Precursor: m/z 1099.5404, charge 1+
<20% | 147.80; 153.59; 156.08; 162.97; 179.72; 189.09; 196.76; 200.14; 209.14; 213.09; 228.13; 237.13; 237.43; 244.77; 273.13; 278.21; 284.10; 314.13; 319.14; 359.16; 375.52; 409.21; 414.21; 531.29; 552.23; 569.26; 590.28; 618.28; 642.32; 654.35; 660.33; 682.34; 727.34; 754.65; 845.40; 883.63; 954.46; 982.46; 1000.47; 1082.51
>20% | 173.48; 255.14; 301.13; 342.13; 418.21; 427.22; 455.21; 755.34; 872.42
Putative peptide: NLPDEIYHV (99%)
Precursor error: -1.3 ppm | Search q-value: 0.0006 | Taxon: Homo sapiens | Order not shown by the fragments: N1-L2, P3-D4
Assignments:
200.14: a2+
228.13: b2+
237.13: y2-H2O+
255.14: y2+
342.13: internal-PDE
414.21: internal-IYH
418.21: y3+
455.21: internal-LPDE
531.29: y4+
552.23: b5-NH3+
569.26: b5+
618.28: internal-PDEIY
642.32: y5-H2O+
654.35: a6+
660.33: y5+
682.34: b6+
755.34: internal-PDEIYH
845.40: b7+
872.42: y7+
954.46: a8+
982.46: b8+
1082.51: precursor-NH3+

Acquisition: Species: Homo sapiens. The sample: run type: fraction series; strain: SK-N-MC expressing HLA-A*02:01; material: cells; health: Ewing sarcoma; treatment: untreated; extract: HLA class I peptides (bb7.2 immunoprecipitation); fraction: 10. Digestion enzyme: none used. Analysis was carried out on Orbitrap Fusion.